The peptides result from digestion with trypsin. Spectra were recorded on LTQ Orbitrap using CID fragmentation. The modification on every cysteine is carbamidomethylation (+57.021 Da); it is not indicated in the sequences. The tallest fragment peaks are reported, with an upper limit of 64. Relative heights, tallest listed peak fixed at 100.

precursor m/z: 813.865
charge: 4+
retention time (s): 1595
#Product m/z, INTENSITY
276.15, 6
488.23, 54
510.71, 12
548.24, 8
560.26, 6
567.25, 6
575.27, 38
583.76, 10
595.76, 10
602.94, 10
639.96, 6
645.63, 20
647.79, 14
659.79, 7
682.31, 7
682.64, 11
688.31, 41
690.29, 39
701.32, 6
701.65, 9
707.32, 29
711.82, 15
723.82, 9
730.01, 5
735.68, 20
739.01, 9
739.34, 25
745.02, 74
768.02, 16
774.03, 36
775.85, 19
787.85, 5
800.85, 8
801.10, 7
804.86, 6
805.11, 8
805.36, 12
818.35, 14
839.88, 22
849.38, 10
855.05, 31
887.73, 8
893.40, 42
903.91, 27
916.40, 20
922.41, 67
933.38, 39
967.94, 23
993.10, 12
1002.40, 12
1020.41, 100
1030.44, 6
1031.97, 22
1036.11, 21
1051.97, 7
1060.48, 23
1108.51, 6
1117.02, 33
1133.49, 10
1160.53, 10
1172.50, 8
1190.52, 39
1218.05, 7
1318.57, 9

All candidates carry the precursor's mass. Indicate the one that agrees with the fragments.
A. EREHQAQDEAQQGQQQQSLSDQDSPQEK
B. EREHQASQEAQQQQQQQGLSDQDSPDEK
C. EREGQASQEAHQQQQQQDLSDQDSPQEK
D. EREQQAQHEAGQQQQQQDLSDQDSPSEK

Answer: B
In terms of matched b and y ions, the counts are 4 for A, 41 for B, 3 for C and 3 for D.

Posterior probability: 99%
Peak annotations: [(276.15, "y2"), (488.23, "y4"), (510.71, "y9^2+"), (548.24, "b9^2+"), (560.26, "b14^3+"), (567.25, "y10^2+"), (575.27, "y5"), (583.76, "b10^2+"), (595.76, "y11^2+"), (602.94, "b15^3+"), (645.63, "b16^3+"), (647.79, "b11^2+"), (659.79, "y12^2+"), (688.31, "b17^3+"), (690.29, "y6"), (707.32, "b18^3+"), (711.82, "b12^2+"), (723.82, "y13^2+"), (745.02, "b19^3+"), (774.03, "b20^3+"), (775.85, "b13^2+"), (787.85, "y14^2+"), (818.35, "y7"), (839.88, "b14^2+"), (855.05, "b22^3+"), (893.40, "b23^3+"), (903.91, "b15^2+"), (922.41, "b24^3+"), (933.38, "y8"), (967.94, "b16^2+"), (993.10, "b26^3+"), (1002.40, "y9-H2O"), (1020.41, "y9"), (1031.97, "b17^2+"), (1036.11, "b27^3+"), (1051.97, "b18-NH3^2+"), (1060.48, "b18^2+"), (1108.51, "b19-NH3^2+"), (1117.02, "b19^2+"), (1133.49, "y10"), (1160.53, "b20^2+"), (1172.50, "y11-H2O"), (1190.52, "y11"), (1218.05, "b21^2+"), (1318.57, "y12")]